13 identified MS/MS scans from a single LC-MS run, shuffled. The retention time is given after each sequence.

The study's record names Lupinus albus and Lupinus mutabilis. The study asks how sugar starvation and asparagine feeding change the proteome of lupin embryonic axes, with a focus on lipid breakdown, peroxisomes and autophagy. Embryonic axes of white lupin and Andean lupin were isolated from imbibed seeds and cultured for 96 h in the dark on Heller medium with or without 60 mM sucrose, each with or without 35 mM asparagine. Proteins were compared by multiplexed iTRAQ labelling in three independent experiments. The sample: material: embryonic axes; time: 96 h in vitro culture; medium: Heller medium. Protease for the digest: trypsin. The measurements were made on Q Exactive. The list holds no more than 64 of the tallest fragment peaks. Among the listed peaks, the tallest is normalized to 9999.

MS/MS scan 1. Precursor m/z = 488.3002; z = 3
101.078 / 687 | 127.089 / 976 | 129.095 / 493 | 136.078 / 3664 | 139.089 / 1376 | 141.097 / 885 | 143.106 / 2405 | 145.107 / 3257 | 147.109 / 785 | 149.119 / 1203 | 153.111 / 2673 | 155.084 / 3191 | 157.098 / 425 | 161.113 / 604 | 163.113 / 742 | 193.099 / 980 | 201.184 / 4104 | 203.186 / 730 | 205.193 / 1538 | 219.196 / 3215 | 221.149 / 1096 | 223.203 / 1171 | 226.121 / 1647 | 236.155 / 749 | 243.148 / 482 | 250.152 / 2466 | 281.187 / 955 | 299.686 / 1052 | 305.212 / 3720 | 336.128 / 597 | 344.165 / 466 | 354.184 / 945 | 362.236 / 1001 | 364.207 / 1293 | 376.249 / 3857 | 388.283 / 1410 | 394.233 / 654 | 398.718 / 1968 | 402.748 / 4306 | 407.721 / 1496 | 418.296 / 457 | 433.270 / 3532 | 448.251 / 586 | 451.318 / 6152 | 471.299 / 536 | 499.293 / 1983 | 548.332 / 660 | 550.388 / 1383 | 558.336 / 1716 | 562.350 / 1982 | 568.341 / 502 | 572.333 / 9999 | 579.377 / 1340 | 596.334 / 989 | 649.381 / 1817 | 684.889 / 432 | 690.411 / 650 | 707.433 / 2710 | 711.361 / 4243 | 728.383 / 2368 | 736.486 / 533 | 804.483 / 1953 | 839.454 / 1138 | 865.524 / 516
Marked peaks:
y1+: 451.318
y2+: 550.388
y4+: 736.486
y5+: 865.524
y5++: 433.270
b1+: 362.236
b2+: 499.293
b2++: 250.152
b3++: 299.686
b4++: 364.207
b5++: 407.721
b5-H2O++: 398.718
b6-H2O++: 448.251
a2+: 471.299
whole tag: 305.212
First choice: [+304.2054]-GHVESVVK[+304.2054] - 99%
RT (min): 26.1

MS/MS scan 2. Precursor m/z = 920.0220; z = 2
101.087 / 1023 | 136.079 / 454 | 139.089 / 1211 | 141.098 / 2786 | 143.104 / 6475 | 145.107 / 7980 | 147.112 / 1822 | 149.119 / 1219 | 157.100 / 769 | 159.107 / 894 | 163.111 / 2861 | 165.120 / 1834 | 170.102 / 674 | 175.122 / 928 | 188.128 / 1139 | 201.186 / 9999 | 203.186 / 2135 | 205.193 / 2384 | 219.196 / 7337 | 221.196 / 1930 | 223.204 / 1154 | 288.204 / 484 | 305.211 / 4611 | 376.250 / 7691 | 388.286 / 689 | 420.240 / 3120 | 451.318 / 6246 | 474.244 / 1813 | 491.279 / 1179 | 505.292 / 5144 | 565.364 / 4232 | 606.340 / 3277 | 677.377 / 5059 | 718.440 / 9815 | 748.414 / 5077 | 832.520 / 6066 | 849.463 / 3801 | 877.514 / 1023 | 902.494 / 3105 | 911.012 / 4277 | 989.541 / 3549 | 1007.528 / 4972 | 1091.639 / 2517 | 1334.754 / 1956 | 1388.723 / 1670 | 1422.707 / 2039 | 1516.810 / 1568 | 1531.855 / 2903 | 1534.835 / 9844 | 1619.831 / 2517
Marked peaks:
y1+: 451.318
y2+: 565.364
y5+: 832.520
y8+: 1091.639
y11+: 1334.754
b1+: 376.250
b2+: 505.292
b3+: 606.340
b4+: 677.377
b5+: 748.414
b6+: 849.463
b8+: 1007.528
b12+: 1388.723
y4-NH3+: 718.440
b7-H2O+: 902.494
precursor-H2O++: 911.012
whole tag: 305.211
First choice: [+304.2054]-AETAATASPAVNK[+304.2054] - 99%
RT (min): 34.7

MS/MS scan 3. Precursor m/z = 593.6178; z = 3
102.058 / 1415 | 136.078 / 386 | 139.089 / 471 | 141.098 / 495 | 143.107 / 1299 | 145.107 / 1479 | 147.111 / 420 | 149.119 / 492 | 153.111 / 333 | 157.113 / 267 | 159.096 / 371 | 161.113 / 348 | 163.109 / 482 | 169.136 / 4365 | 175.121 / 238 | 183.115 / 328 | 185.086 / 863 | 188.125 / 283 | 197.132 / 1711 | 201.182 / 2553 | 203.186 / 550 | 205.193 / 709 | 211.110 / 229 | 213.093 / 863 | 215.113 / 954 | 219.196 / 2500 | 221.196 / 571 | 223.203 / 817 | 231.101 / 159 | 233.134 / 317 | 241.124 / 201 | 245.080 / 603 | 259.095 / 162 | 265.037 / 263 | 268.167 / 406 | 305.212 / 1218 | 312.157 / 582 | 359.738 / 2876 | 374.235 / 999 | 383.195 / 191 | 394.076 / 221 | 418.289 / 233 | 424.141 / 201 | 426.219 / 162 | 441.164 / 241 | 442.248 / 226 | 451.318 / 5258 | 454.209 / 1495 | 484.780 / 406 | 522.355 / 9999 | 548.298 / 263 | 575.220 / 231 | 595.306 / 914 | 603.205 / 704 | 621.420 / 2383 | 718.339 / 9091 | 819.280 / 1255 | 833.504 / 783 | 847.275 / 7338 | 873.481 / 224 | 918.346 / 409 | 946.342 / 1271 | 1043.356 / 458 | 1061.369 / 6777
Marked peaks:
y1+: 451.318
y2+: 522.355
y3+: 621.420
y4++: 359.738
y5+: 833.504
b1+: 454.209
b2+: 603.205
b4+: 847.275
b5+: 946.342
b6+: 1061.369
b6-H2O+: 1043.356
a4+: 819.280
a5+: 918.346
int. PVA: 268.167
int. VDP: 312.157
int. C[+45.9877]DE: 394.076
whole tag: 305.212
First choice: [+304.2054]-C[+45.9877]C[+45.9877]DEVDPVAK[+304.2054] - 99%
RT (min): 89.6

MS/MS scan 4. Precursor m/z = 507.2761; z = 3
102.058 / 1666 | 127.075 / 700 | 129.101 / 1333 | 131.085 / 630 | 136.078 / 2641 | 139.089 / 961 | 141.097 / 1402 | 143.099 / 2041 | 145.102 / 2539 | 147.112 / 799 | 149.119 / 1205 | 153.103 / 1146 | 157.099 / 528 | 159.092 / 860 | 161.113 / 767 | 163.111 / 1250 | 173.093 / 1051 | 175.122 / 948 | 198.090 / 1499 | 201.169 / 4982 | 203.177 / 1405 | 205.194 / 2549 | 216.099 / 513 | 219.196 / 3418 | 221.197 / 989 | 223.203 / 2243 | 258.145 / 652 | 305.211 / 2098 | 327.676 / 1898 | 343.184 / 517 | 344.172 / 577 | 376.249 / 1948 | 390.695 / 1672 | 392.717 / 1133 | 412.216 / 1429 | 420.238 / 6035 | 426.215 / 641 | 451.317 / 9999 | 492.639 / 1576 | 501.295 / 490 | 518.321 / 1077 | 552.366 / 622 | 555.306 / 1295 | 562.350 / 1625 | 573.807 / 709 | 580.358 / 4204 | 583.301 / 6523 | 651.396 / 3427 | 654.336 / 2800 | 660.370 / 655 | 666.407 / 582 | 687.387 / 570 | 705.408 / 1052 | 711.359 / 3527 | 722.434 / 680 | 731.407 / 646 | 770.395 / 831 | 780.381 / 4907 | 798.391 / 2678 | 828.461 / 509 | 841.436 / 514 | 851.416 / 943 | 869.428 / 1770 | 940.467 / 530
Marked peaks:
y1+: 451.317
y2+: 580.358
y3+: 651.396
y4+: 722.434
b1+: 420.238
b2+: 583.301
b3+: 654.336
b4+: 711.359
b5+: 798.391
b6+: 869.428
b7+: 940.467
y2-H2O+: 562.350
y4-NH3+: 705.408
b5-H2O+: 780.381
b6-H2O+: 851.416
a2+: 555.306
a5+: 770.395
a6+: 841.436
int. AGS: 216.099
whole tag: 305.211
First choice: [+304.2054]-DYAGSAAEK[+304.2054] - 99%
RT (min): 26.5

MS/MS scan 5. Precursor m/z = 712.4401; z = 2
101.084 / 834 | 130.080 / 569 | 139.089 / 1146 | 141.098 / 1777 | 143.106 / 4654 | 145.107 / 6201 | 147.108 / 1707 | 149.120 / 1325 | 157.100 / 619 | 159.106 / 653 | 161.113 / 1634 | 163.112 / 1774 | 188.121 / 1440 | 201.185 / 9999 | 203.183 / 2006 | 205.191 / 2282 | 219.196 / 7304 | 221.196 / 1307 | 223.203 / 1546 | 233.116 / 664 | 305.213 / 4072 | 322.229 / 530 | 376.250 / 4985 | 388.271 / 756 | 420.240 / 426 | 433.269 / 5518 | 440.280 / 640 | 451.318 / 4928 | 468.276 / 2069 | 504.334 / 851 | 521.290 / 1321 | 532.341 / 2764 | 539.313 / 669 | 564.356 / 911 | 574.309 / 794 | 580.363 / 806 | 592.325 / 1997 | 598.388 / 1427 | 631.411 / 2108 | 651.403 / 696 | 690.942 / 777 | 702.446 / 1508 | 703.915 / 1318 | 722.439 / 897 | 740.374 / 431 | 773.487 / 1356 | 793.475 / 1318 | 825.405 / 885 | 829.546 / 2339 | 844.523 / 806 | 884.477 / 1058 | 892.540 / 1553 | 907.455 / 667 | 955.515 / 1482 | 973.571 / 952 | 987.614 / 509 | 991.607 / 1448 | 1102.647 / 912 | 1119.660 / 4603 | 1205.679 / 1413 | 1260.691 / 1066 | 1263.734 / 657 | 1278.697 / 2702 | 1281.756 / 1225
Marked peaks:
y1+: 451.318
y2+: 580.363
y3+: 651.403
y4+: 722.439
y5+: 793.475
y6+: 892.540
y7+: 991.607
b1+: 433.269
b2+: 532.341
b3+: 631.411
b4+: 702.446
b5+: 773.487
b6+: 844.523
b7+: 973.571
whole tag: 305.213
First choice: [+304.2054]-QVVAAAEK[+304.2054] - 99%
RT (min): 33.8

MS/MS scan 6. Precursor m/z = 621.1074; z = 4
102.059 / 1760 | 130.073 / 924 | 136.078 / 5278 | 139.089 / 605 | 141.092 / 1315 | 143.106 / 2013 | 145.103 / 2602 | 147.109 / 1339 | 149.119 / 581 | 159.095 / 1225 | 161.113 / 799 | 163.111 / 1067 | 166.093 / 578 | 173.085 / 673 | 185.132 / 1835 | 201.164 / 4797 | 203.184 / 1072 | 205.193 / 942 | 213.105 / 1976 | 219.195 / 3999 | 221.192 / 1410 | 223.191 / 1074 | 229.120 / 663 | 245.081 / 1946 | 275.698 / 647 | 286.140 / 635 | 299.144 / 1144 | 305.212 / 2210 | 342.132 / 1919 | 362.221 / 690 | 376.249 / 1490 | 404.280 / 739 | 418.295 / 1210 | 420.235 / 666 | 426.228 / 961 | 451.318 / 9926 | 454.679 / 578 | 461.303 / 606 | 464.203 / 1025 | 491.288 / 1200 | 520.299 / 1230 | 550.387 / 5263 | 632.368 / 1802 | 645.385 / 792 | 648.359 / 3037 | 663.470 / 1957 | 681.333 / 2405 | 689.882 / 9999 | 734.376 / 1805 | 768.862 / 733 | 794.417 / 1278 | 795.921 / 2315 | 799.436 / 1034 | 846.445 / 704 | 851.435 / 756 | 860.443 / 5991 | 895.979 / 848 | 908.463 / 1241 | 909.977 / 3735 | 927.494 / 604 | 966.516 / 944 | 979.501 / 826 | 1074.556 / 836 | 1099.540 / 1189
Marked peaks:
y1+: 451.318
y2+: 550.387
y2++: 275.698
y3+: 663.470
b1+: 491.288
b3+: 734.376
b5++: 632.368
b6++: 689.882
b8++: 795.921
b9++: 860.443
b10++: 909.977
b11++: 966.516
b9-H2O++: 851.435
int. PDE: 342.132
int. PK[+304.2054]D: 645.385
whole tag: 305.212
First choice: [+304.2054]-WENPK[+304.2054]DPDEVLVK[+304.2054] - 99%
RT (min): 76.6

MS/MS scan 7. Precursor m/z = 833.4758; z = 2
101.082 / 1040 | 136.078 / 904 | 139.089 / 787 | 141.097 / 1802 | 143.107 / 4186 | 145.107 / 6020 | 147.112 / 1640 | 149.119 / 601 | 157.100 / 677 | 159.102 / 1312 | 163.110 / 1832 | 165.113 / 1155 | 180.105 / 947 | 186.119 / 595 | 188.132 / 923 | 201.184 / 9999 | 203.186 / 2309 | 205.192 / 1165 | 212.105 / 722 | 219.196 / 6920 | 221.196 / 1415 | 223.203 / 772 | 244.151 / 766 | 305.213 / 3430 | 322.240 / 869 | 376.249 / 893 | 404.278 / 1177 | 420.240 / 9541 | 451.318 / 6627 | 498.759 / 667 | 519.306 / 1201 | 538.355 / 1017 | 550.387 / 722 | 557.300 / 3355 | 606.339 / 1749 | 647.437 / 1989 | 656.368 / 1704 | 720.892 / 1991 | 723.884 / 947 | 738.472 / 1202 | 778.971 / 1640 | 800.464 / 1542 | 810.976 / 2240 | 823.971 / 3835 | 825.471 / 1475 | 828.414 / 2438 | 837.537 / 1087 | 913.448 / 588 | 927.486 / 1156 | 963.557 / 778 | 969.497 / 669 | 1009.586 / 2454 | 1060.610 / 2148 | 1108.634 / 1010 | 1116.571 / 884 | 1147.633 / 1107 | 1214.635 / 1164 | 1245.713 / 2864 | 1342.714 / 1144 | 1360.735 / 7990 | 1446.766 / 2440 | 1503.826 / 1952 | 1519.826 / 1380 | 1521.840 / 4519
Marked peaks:
y1+: 451.318
y2+: 550.387
y5+: 963.557
y6+: 1060.610
y7+: 1147.633
b1+: 420.240
b2+: 519.306
b3+: 606.339
b6+: 969.497
b7+: 1116.571
whole tag: 305.213
First choice: [+304.2054]-DVSPHEFVK[+304.2054] - 95%
Another precursor seems to contribute: [+304.2054]-DHVGDVSLSK[+304.2054] (2+), giving y2+ 538.355, b2+ 557.300, b3+ 656.368, b5+ 828.414, y5+ 837.537, b6+ 927.486, y7+ 1009.586, b9+ 1214.635, y9+ 1245.713
RT (min): 38.4

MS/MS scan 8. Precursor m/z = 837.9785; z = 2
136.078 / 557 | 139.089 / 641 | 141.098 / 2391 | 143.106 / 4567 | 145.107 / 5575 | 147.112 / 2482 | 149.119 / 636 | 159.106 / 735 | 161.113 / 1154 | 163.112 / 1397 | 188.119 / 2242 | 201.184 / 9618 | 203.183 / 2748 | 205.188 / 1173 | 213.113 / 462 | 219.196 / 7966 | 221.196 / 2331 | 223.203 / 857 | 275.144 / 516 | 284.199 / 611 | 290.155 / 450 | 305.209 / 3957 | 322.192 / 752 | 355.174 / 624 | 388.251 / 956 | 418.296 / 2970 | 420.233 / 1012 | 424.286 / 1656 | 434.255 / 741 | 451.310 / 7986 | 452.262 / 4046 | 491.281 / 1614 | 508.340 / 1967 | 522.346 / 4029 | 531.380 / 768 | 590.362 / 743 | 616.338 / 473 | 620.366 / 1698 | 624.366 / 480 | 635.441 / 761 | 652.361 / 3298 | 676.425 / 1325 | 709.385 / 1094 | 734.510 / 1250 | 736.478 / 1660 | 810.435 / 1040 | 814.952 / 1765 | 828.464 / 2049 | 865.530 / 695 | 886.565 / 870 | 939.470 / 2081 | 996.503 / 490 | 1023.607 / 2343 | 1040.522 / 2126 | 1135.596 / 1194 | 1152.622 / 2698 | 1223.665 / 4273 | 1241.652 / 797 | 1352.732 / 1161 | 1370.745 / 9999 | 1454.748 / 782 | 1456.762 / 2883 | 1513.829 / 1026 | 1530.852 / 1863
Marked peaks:
y1+: 451.310
y2+: 522.346
y3+: 635.441
y4+: 736.478
y5+: 865.530
y7+: 1023.607
y8+: 1152.622
y9+: 1223.665
b3+: 652.361
b4+: 709.385
b5+: 810.435
b6+: 939.470
b7+: 1040.522
b8-H2O+: 1135.596
a1+: 424.286
a3+: 624.366
First choice: [+304.2054]-FAEGTETIAK[+304.2054] - 99%
RT (min): 58.0

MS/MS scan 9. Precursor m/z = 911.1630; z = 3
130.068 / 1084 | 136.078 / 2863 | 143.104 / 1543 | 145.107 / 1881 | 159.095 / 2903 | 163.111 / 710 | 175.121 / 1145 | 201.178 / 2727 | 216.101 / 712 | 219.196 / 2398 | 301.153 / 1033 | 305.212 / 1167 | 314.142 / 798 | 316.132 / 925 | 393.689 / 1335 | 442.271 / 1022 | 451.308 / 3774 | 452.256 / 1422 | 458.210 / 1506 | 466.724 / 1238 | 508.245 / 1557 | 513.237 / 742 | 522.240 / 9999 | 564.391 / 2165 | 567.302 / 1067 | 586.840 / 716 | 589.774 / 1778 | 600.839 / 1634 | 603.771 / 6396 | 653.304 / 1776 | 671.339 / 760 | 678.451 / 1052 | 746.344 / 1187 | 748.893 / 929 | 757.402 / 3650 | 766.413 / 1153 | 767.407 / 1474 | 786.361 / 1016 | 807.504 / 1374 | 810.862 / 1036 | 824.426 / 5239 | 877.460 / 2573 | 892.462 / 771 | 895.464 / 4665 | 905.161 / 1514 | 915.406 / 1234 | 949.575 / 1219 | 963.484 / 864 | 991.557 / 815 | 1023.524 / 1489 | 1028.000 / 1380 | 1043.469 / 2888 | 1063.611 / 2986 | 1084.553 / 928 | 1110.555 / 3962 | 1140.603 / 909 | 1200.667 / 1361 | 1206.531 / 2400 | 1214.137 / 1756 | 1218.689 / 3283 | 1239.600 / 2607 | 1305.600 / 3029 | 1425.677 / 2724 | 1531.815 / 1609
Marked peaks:
y8+: 1218.689
y11+: 1531.815
y11++: 766.413
y18++: 1140.603
b3+: 678.451
b4+: 807.504
b6+: 949.575
b7+: 1063.611
b8+: 1200.667
b8++: 600.839
b11++: 757.402
b15++: 963.484
b16++: 1028.000
b17++: 1084.553
b11-NH3++: 748.893
precursor-H2O+++: 905.161
whole tag: 305.212
First choice: [+304.2054]-FIIEAANHPTDPEADEILK[+304.2054] - 99%
RT (min): 104.1

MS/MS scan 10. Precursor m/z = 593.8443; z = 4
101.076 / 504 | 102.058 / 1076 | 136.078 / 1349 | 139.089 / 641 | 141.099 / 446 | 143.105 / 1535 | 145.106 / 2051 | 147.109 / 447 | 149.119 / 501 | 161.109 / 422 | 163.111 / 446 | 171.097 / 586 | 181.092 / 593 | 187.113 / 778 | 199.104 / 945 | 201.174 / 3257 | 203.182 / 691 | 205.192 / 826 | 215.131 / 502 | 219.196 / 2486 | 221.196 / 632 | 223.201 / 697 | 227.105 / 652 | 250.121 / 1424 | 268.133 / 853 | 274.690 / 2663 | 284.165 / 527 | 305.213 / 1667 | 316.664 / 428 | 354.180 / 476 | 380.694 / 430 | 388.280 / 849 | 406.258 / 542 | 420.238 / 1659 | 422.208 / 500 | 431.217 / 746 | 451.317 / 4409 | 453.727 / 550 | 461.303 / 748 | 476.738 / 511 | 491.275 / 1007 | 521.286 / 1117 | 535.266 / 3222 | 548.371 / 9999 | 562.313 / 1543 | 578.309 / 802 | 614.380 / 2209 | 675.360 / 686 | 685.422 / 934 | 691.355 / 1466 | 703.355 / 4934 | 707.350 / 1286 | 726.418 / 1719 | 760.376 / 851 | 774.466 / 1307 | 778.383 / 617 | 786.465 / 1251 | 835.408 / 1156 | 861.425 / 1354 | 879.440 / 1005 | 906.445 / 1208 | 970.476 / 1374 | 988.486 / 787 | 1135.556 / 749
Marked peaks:
y1+: 451.317
y2+: 548.371
y2++: 274.690
y4+: 774.466
b1+: 406.258
b2+: 521.286
b3+: 578.309
b4+: 707.350
b5+: 835.408
b6+: 906.445
b8++: 726.418
whole tag: 305.213
First choice: [+304.2054]-TDGEQALK[+304.2054]FPEPK[+304.2054] - 99%
RT (min): 59.8

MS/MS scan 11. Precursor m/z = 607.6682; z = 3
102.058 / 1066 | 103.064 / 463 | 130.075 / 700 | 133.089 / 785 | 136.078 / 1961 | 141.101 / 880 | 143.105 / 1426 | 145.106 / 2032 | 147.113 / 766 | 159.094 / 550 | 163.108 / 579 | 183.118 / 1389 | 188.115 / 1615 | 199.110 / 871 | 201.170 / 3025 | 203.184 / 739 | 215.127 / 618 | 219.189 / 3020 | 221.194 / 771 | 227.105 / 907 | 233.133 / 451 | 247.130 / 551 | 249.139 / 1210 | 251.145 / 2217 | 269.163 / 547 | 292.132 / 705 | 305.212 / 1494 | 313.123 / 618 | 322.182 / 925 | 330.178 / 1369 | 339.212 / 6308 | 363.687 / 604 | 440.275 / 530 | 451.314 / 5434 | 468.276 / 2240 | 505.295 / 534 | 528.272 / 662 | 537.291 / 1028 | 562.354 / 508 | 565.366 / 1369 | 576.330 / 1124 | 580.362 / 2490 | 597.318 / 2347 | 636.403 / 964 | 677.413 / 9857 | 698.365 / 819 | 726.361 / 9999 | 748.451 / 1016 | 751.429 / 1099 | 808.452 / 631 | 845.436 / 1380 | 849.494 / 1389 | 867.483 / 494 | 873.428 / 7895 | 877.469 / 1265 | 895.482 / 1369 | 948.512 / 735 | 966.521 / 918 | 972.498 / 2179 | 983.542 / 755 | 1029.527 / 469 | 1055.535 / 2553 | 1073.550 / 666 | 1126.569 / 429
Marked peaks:
y1+: 451.314
y2+: 580.362
y3+: 677.413
y3++: 339.212
y4+: 748.451
y5+: 849.494
b1+: 468.276
b2+: 597.318
b3+: 726.361
b4+: 873.428
b5+: 972.498
b6+: 1073.550
y2-H2O+: 562.354
b6-H2O+: 1055.535
b7-H2O+: 1126.569
a3+: 698.365
a4+: 845.436
int. PE: 227.105
imm. Y: 136.078
whole tag: 305.212
First choice: [+304.2054]-YEEFVTAPEK[+304.2054] - 99%
RT (min): 79.4

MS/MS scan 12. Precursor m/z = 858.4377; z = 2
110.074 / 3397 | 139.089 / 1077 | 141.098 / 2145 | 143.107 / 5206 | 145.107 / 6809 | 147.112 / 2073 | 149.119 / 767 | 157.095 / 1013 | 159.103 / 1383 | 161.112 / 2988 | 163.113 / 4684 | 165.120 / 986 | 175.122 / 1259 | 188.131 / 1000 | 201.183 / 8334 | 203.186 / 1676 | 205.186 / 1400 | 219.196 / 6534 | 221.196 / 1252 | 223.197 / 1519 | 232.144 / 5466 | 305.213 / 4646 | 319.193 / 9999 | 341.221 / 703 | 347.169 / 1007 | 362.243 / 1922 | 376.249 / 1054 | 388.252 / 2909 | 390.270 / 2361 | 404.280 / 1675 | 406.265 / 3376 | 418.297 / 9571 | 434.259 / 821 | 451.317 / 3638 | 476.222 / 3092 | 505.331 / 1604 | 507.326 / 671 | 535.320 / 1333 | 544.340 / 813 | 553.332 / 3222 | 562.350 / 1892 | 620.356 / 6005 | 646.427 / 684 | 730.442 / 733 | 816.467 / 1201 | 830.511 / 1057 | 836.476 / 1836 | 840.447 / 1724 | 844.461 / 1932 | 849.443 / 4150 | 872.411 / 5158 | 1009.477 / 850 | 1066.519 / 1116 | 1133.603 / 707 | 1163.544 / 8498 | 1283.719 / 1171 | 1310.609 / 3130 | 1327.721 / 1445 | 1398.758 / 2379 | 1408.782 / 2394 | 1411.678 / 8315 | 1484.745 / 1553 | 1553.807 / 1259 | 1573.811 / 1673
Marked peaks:
y1+: 175.122
y2+: 232.144
y3+: 347.169
y4+: 476.222
y8+: 872.411
y9+: 1009.477
y10+: 1066.519
y11+: 1163.544
y12+: 1310.609
b1+: 406.265
b2+: 553.332
b5+: 844.461
b11+: 1484.745
b2-H2O+: 535.320
a5+: 816.467
precursor-H2O++: 849.443
imm. H: 110.074
whole tag: 305.213
First choice: [+304.2054]-TFPGHPALDEDGR - 99%
RT (min): 42.7

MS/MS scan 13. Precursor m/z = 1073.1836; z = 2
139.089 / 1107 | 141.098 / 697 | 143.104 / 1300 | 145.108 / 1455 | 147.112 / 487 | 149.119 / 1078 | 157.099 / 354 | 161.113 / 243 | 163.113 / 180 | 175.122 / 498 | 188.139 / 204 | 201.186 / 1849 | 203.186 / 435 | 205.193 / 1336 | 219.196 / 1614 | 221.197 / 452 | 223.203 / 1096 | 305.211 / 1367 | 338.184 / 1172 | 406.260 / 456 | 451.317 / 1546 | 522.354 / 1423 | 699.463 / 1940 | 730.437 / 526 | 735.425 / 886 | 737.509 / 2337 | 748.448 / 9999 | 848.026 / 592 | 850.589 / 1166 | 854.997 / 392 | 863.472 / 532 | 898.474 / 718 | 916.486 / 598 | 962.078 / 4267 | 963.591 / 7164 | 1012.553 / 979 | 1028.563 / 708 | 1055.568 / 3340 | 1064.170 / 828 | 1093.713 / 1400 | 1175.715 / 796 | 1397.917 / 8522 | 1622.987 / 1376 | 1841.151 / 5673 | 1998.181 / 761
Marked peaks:
y1+: 451.317
y2+: 522.354
y4+: 748.448
y5+: 863.472
b1+: 737.509
b2+: 850.589
b4+: 1397.917
b4++: 699.463
b7++: 848.026
y4-H2O+: 730.437
precursor-H2O++: 1064.170
whole tag: 305.211
First choice: [+304.2054]-K[+304.2054]IK[+304.2054]DPEAK[+304.2054] - 99%
RT (min): 27.4